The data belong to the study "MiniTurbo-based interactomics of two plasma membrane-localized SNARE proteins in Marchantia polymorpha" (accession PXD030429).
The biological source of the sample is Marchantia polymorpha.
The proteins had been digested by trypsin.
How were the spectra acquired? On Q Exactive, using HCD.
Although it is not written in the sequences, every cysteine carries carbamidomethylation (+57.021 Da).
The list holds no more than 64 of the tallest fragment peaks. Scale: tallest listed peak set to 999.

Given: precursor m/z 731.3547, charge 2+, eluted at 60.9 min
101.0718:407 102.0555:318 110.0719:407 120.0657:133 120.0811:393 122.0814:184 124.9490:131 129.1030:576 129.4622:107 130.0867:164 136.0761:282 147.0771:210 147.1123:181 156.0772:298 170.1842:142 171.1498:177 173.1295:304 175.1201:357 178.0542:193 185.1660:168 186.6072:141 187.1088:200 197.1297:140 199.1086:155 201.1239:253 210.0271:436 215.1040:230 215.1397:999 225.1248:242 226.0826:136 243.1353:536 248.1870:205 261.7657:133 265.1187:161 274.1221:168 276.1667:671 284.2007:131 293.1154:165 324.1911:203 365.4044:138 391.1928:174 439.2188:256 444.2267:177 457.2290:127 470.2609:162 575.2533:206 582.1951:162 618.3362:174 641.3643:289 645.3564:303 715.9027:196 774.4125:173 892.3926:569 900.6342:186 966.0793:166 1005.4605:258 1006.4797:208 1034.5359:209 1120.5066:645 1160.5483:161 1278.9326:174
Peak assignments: 175.12 -> y1 +R; 276.17 -> y2 +T; 391.19 -> y3 +D; 892.39 -> y7; 1120.51 -> y9 +DL; 243.14 -> b2 +EL; 457.23 -> b4 +VD; 225.12 -> b2-18; 324.19 -> b3-18; 439.22 -> b4-18; 102.06 -> a1; 215.14 -> a2; 101.07 -> imm(Q)
Matches:
1) ELVDLCNQVDTR (99%)
Theoretical neutral mass: 1460.6929 Da | Precursor error: +1.3 ppm | Explained intensity: 35% | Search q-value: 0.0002 | Precursor neutral mass: 1460.695 Da | Residues the ladder does not order: E1-L2, C6-V9